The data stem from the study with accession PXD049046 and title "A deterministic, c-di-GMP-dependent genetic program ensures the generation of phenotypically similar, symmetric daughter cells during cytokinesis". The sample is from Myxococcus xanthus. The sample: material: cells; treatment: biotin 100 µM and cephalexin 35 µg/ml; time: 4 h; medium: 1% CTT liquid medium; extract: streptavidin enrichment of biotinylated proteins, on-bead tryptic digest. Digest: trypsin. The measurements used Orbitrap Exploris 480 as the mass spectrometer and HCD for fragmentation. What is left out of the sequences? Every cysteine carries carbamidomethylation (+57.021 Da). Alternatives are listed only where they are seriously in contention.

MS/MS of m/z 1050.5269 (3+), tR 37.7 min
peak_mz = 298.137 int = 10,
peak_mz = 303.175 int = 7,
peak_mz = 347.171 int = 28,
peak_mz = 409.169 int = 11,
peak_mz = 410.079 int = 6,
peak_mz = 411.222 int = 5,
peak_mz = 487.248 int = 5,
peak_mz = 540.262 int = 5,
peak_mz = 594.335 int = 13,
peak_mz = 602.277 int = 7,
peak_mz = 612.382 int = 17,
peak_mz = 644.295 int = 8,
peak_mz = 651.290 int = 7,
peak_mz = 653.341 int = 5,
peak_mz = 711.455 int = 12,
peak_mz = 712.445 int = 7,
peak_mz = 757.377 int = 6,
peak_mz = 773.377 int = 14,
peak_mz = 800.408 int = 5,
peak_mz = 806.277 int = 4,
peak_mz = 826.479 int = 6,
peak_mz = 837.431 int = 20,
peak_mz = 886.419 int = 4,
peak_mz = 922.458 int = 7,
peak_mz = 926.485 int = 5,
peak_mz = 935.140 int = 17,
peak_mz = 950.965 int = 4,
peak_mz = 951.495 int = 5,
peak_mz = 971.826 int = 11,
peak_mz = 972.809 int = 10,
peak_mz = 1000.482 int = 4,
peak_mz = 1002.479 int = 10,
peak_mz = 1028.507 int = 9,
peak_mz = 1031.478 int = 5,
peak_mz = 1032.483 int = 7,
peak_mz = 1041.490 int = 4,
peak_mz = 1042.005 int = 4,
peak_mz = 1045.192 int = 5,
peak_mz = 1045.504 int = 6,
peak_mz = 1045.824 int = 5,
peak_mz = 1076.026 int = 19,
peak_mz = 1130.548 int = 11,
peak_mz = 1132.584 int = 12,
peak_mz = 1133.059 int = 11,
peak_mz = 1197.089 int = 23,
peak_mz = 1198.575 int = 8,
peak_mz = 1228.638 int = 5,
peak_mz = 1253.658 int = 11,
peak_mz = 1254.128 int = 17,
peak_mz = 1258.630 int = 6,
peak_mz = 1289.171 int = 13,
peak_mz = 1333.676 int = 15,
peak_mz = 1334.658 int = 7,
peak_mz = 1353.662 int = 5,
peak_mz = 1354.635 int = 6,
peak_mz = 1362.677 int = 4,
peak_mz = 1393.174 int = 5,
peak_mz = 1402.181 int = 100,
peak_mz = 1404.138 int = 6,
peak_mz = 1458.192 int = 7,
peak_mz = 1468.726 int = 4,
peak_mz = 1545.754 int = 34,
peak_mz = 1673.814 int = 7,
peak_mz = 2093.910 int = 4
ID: FAQPEALELFCAVKPDGTFSDDVPLVAGR - 0.99
Mods: only the fixed ones
Elemental formula: C142H217N35O44S
Precursor error: +1.6 ppm
Explained intensity: 62%
Bonds covered: 15 of 28
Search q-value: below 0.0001
Protein: Isoleucine--tRNA ligase (ileS, A0AAE6KVF3)
Residues: 361-389
Organism: Myxococcus xanthus
Measured neutral mass: 3148.559 Da
Marked peaks: PEA internal = 298.137 | y(3) = 303.175 | b(3) = 347.171 | PEAL internal = 411.222 | PEALE internal = 540.262 | y(6) = 612.382 | b(6) = 644.295 | y(7) = 711.455 | b(7) = 757.377 | y(15)^2 = 773.377 | y(8) = 826.479 | y(16)^2 = 837.431 | b(8) = 886.419 | y(26)^3 = 935.140 | y(19)^2 = 1002.479 | y(20)^2 = 1076.026 | y(21)^2 = 1132.584 | y(22)^2 = 1197.089 | y(23)^2 = 1253.658 | y(12)-H2O = 1258.630 | y(24)^2 = 1289.171 | y(13) = 1333.676 | y(25)^2 = 1353.662 | y(26)-H2O^2 = 1393.174 | y(26)^2 = 1402.181 | y(15) = 1545.754